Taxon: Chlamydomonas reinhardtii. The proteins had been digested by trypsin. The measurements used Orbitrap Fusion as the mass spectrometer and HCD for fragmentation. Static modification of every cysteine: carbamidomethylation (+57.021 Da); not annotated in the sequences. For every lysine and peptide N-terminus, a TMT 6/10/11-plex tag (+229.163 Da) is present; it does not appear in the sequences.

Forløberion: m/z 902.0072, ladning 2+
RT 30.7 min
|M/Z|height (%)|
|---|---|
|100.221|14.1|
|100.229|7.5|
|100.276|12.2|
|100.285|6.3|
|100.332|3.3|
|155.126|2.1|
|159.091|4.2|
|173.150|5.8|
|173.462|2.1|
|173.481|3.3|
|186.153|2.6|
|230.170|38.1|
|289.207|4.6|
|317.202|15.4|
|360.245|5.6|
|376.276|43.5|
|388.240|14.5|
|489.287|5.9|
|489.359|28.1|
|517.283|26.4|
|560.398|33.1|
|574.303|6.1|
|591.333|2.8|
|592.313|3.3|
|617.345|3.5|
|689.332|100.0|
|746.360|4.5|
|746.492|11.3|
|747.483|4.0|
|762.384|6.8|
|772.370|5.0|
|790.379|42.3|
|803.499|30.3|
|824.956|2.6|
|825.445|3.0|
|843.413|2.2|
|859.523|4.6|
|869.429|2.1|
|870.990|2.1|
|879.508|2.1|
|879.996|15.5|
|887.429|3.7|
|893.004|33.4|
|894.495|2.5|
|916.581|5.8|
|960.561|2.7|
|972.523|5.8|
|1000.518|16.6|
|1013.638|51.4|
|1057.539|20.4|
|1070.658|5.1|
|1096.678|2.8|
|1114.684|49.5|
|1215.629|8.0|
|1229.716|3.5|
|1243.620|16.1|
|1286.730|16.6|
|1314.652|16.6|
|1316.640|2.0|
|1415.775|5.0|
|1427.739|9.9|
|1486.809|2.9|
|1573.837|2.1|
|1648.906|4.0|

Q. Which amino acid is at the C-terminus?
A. The residue is lysine (K).

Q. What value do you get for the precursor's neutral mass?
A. M = (m/z − 1.00728) × 2 = 1802.000 Da.

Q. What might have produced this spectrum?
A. {"SAEGDTPLGWALK": "99%"}

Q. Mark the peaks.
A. 159.091 -> immonium W, 230.170 -> tag ion, 289.207 -> a1, 317.202 -> b1, 360.245 -> a2, 376.276 -> y1, 388.240 -> b2, 489.287 -> a3, 489.359 -> y2, 517.283 -> b3, 560.398 -> y3, 574.303 -> b4, 689.332 -> b5, 762.384 -> a6, 772.370 -> b6-18, 790.379 -> b6, 803.499 -> y5, 869.429 -> b7-18, 887.429 -> b7, 893.004 -> p-18^2, 916.581 -> y6, 972.523 -> a8, 1000.518 -> b8, 1013.638 -> y7, 1057.539 -> b9, 1096.678 -> y8-18, 1114.684 -> y8, 1215.629 -> a10, 1229.716 -> y9, 1243.620 -> b10, 1286.730 -> y10, 1314.652 -> b11, 1415.775 -> y11, 1427.739 -> b12, 1486.809 -> y12

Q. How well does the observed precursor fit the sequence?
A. Referenced to the computed m/z of 902.0063, the error is +1.0 ppm.

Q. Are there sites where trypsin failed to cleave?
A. None were missed.